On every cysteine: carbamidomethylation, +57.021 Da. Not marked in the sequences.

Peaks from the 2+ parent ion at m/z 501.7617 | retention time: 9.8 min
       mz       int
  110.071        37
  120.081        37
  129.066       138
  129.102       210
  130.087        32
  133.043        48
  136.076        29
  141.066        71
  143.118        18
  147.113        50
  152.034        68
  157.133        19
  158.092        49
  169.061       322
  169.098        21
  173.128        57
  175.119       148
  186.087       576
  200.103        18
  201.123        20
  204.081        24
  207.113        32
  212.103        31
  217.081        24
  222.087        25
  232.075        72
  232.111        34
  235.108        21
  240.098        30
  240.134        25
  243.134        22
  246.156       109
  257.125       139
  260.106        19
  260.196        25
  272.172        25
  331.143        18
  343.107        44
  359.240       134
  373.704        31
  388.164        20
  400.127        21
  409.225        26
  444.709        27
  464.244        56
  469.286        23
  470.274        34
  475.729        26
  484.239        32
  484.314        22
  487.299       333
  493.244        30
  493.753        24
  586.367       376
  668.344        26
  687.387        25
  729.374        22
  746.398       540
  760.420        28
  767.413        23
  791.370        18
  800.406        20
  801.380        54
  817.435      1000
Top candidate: GQACVQLAR (99%)
Modifications: only the fixed ones; Monoisotopic mass: 1001.5076 Da; Bond coverage: 7 of 8; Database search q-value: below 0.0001; Organism: Homo sapiens; Precursor neutral mass: 1001.509 Da; Residues the ladder does not order: G1-Q2
Fragment assignments: 175.119: y1; 246.156: y2; 359.240: y3; 487.299: y4; 586.367: y5; 746.398: y6; 373.704: y6++; 817.435: y7; 409.225: y7++; 186.087: b2; 257.125: b3; 469.286: y4-H2O; 470.274: y4-NH3; 729.374: y6-NH3; 800.406: y7-NH3; 169.061: b2-NH3; 240.098: b3-NH3; 400.127: b4-NH3; 158.092: a2; 493.244: prec-NH3++; 200.103: int(QA); 204.081: int(AC-CO); 232.075: int(AC); 232.111: int(CV-CO); 260.106: int(CV); 331.143: int(ACV); 388.164: int(CVQ); 133.043: immonium C(cam)

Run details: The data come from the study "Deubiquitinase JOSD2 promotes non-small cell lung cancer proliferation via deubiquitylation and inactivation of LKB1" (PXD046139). This sample is of Homo sapiens origin. Conditions of this sample: material: cell lysate affinity pull-down. The proteins had been digested by trypsin. The instrument in this experiment was Q Exactive Plus; ions were fragmented by HCD.